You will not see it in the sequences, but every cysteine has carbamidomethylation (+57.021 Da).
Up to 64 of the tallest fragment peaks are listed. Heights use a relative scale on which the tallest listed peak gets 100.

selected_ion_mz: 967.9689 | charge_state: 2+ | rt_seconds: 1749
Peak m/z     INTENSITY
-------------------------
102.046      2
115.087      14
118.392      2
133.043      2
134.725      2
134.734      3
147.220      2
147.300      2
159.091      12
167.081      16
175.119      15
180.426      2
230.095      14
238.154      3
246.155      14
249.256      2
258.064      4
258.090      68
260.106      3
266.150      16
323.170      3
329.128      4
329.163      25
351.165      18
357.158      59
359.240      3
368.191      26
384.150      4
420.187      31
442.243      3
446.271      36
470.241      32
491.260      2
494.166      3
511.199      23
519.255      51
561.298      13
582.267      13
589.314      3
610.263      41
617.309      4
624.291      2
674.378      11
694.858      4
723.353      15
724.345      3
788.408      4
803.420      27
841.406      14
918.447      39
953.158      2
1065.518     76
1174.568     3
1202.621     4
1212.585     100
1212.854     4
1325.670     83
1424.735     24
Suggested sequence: [Gln->pyro-Glu]-QAAPCVLFFDELDSIAR (0.99)
Mods: cyclisation to pyroglutamate on the N-terminus
Molecular formula: C87H131N21O27S
Calculated monoisotopic mass: 1933.9244 Da
Matched intensity: 75%
Protein: Cell division cycle protein 48 (cdcD, P90532)
Protein's organism: Dictyostelium discoideum
Precursor neutral mass: 1933.923 Da
Annotated peaks:
y1	175.119
y2	246.155
y3	359.240
y4	446.271
y5	561.298
y6	674.378
y7	803.420
y8	918.447
y9	1065.518
y10	1212.585
y11	1325.670
y12	1424.735
y14²⁺	841.406
b4	351.165
b5	511.199
b6	610.263
b7	723.353
b5-NH3	494.166
a4	323.170
a6	582.267
int PC-CO	230.095
int PC	258.090
int CV	260.106
int APC	329.128
int PCV	357.158
int PCVL	470.241
int PCVLF	617.309
C(cam) immonium	133.043

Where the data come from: Organisms in this study: Dictyostelium discoideum and Salmonella enterica subsp. enterica serovar Typhimurium str. 14028S. Enzymatic digestion was performed using trypsin. Data were collected with HCD fragmentation on Q Exactive.